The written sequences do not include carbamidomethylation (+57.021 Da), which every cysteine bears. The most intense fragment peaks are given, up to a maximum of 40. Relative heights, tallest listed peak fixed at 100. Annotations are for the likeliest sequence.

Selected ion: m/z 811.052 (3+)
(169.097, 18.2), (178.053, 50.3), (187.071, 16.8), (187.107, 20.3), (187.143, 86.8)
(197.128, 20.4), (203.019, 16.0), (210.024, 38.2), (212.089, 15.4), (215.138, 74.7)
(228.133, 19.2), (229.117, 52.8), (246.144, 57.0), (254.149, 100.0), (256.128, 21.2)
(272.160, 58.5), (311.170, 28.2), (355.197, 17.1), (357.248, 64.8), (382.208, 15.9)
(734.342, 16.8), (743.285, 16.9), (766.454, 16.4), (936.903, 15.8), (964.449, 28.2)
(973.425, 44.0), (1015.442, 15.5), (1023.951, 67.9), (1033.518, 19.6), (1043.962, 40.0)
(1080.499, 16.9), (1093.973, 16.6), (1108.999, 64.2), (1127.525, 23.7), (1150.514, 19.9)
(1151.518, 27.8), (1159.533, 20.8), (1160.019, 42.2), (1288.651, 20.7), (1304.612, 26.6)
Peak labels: 246.144 y2, 1304.612 y13, 215.138 b2, 272.160 b3, 964.449 b9, 1127.525 b10, 228.133 y2-H2O, 229.117 y2-NH3, 197.128 b2-H2O, 254.149 b3-H2O, 187.143 a2, 256.128 internal PAS, 311.170 internal PNV, 382.208 internal PNVA
Likeliest peptide: ITGITGYEEYPASPNVAVGEVNL with a potassium ion in place of a proton (+37.956 Da) (unlocalised) [low, 40%]
Observed mass: 2430.134 Da

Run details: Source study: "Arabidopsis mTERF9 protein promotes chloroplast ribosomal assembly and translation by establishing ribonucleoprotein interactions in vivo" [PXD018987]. The biological material was derived from Arabidopsis thaliana. Cleaved with trypsin. MS used: Q Exactive.